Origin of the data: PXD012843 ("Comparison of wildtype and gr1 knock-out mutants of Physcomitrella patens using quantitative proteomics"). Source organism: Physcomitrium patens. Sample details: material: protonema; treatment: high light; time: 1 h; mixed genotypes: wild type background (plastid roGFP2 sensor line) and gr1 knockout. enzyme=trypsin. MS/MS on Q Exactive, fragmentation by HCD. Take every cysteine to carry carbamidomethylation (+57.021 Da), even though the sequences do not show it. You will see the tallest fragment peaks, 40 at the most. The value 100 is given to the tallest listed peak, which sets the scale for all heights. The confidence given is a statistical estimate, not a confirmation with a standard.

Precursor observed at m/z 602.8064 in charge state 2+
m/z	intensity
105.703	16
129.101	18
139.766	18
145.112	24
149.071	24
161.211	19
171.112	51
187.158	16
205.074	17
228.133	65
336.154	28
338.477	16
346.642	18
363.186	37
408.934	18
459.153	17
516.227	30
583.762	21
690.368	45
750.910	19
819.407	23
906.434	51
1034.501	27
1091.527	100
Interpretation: IGGASEVEVSEK, probability 99%
Chemical formula: C50H85N13O21 | Theoretical neutral mass: 1203.5983 Da | Explained intensity: 58% | Bonds covered: 7 of 11 | Observed mass: 1203.598 Da | Order not shown by the fragments: V7-V9, S10-K12
Ions assigned:
  363.186 y3
  690.368 y6
  819.407 y7
  906.434 y8
  1034.501 y10
  1091.527 y11
  171.112 b2
  228.133 b3
  129.101 y1-18